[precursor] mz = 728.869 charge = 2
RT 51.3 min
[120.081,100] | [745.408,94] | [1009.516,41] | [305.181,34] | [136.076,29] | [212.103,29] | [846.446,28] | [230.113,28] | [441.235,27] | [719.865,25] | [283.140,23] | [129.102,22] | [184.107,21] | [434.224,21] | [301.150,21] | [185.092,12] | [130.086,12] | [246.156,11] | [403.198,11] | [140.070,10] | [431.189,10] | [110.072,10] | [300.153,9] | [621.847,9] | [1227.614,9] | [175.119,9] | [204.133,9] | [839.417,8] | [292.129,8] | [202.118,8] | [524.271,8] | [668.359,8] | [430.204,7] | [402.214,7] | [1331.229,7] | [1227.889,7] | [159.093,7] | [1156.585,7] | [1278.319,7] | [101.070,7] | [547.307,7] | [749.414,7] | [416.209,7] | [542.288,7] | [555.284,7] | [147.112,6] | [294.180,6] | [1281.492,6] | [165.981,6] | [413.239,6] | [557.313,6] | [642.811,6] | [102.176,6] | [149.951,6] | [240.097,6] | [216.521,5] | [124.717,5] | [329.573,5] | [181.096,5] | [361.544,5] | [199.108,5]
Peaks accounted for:
mz,ion
147.112,y1+
204.133,y2+
305.181,y3+
434.224,y4+
547.307,y5+
745.408,y7+
846.446,y8+
1009.516,y9+
1156.585,y10+
1227.614,y11+
230.113,b2+
301.150,b3+
129.102,y1-H2O+
130.086,y1-NH3+
416.209,y4-H2O+
212.103,b2-H2O+
283.140,b3-H2O+
430.204,b4-H2O+
431.189,b4-NH3+
101.070,a1+
202.118,a2+
719.865,prec-H2O++
181.096,internal TP-H2O
199.108,internal TP
300.153,internal TPT
413.239,internal TPTL
441.235,internal PTLE
120.081,imm F
136.076,imm Y
Rank 1: QTAFYTPTLETGK [99%]
Modifications: none
Formula: C66H101N15O22
Cleavages seen: 10 of 12
From protein: SH3 domain-containing protein (PV946_19895, A0AAP4DK38)
Organism: Bacillus amyloliquefaciens
Precursor neutral mass: 1455.723 Da

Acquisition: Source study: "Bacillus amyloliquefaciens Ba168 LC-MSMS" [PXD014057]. Organism(s): Bacillus amyloliquefaciens. Sample details: strain: Ba168 (CGMCC 6462); material: culture supernatant proteins; medium: inorganic nitrogen medium (glucose, ammonium sulfate); time: 72 h; extract: ammonium sulfate precipitate, tryptic digest. Digestion protease: trypsin. The mass spectrometer used for acquisition was Q Exactive.